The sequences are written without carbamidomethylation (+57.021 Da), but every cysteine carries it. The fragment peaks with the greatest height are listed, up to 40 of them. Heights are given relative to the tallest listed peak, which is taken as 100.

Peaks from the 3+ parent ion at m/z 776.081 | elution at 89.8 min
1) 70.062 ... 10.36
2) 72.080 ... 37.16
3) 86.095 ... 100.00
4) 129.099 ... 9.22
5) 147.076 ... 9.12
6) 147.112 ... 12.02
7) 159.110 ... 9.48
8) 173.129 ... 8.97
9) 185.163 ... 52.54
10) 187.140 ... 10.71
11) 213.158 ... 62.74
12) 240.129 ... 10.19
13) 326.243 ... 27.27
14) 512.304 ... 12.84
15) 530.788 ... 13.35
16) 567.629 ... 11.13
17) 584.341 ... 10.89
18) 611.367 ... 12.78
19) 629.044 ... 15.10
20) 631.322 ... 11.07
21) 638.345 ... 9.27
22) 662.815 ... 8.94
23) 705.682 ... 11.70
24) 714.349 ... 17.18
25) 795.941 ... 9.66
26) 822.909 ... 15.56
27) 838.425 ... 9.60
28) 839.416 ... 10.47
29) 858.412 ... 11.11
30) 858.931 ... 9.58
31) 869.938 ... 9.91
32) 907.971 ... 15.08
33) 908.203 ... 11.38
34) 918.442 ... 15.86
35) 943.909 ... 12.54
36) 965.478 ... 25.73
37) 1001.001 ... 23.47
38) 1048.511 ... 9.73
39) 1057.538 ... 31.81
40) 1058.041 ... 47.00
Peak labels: {"147.112": "y1+ +K", "822.909": "y16++", "907.971": "y18++ +VA", "965.478": "y19++ +D", "1001.001": "y20++ +A", "1057.538": "y21++ +I", "213.158": "b2+ +LV", "326.243": "b3+ +I", "512.304": "b5+ +AD", "611.367": "b6+ +V", "185.163": "a2+", "72.080": "V immonium", "86.095": "L/I immonium", "1058.041": "y21++ iso1"}
Candidate sequences:
* LVIADVAGLANGTGTLTVFTNEK and a sodium ion in place of a proton (+21.982 Da), position not fixed by the fragments, probability 40%
Precursor neutral mass: 2325.221 Da

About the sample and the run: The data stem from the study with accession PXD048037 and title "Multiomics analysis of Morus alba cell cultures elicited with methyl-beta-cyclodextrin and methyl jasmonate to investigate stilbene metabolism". The sample is from Morus alba. Sample conditions: material: suspension culture cells; extract: total protein, phenol extraction, tryptic digest. Proteins were subjected to digestion with trypsin. Acquired on 6550 iFunnel Q-TOF LC/MS with CID.